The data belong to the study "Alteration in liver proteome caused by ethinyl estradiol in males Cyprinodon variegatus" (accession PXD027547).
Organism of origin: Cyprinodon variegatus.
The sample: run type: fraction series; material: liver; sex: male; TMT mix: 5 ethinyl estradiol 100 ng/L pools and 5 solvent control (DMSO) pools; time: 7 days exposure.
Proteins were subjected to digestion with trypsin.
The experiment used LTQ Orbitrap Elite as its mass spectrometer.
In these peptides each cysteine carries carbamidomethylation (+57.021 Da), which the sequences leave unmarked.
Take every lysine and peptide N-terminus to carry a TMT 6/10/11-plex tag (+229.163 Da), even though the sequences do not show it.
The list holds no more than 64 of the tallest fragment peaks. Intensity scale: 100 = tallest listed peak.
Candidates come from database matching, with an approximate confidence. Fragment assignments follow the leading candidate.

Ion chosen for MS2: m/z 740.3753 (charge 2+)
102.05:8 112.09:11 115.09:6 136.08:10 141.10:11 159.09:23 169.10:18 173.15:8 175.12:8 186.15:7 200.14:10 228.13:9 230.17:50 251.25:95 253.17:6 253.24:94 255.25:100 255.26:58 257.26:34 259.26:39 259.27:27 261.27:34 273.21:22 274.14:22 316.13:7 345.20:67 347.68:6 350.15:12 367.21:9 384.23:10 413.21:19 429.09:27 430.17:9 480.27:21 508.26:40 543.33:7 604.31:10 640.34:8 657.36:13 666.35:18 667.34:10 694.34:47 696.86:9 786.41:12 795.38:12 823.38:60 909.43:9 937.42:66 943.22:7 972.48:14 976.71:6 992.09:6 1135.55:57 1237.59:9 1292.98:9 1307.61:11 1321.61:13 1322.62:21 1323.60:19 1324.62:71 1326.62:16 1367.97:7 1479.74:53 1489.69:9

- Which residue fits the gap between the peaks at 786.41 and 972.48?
  A residue mass of 186.08, that of tryptophan (W), matches the observed gap of 186.07.

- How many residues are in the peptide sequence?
  10 residues in total.

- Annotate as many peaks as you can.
  274.14 y3+ +PAS
543.33 y5+ +IR
657.36 y6+ +N
786.41 y7+ +E
972.48 y8+ +W
1135.55 y9+ +Y
345.20 b1+ +D
508.26 b2+ +Y
694.34 b3+ +W
823.38 b4+ +E
937.42 b5+ +N
413.21 y4-NH3+
640.34 y6-NH3+
480.27 a2+
666.35 a3+
795.38 a4+
909.43 a5+
1479.74 parent+
384.23 internal-NIR
430.17 internal-WEN
102.05 immonium E
112.09 immonium R-NH3
136.08 immonium Y
159.09 immonium W
230.17 intact tag

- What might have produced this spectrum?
  DYWENIRPAS
ID confidence: 0.99
Other candidates: none

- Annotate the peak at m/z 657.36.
  m/z 657.36: y6+, the last 6 residues (NIRPAS), charge 1+.

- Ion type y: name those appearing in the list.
  y3, y5, y6, y7, y8 and y9.

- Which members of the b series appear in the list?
  b1, b2, b3, b4 and b5.

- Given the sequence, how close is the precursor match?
  The error is +0.2 ppm relative to the theoretical m/z of 740.3751.